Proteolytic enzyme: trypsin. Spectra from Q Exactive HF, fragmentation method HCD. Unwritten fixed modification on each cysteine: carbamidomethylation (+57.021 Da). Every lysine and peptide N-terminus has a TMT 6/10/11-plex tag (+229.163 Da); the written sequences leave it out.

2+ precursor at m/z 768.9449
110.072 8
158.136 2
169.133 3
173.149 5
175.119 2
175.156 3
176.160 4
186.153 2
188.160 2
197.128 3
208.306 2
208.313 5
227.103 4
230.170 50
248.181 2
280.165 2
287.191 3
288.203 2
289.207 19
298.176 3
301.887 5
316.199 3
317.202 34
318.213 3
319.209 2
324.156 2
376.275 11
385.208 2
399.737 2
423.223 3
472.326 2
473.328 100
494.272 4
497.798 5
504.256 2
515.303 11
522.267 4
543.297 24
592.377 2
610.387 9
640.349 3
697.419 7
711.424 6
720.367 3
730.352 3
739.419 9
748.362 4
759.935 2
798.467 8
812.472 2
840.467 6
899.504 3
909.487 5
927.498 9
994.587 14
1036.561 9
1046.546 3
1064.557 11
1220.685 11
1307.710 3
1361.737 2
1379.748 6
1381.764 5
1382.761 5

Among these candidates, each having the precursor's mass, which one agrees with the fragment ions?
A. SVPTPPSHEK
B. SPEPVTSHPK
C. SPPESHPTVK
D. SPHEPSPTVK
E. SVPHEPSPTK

B
The matched b and y ions number 4 for A, 16 for B, 4 for C, 3 for D and 3 for E.

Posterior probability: 99%
What each peak is: y(1) +K at 376.275, y(2) +P at 473.328, y(3) +H at 610.387, y(4) +S at 697.419, y(5) +T at 798.467, y(5)(2+) at 399.737, y(7) +PV at 994.587, y(7)(2+) at 497.798, y(9) +PE at 1220.685, b(1) +S at 317.202, b(3) +PE at 543.297, b(4) +P at 640.349, b(5) +V at 739.419, b(6) +T at 840.467, b(7) +S at 927.498, b(8) +H at 1064.557, y(3)-18 at 592.377, b(7)-18 at 909.487, b(8)-18 at 1046.546, a(1) at 289.207, a(3) at 515.303, a(5) at 711.424, a(6) at 812.472, a(7) at 899.504, a(8) at 1036.561, p-18(2+) at 759.935, internal PV-28 at 169.133, internal PV at 197.128, internal PE at 227.103, internal PVT-18 at 280.165, internal PVT at 298.176, internal PEP at 324.156, internal PVTS at 385.208, internal PEPV at 423.223, internal PVTSH at 522.267, Imm-H at 110.072, whole tag at 230.170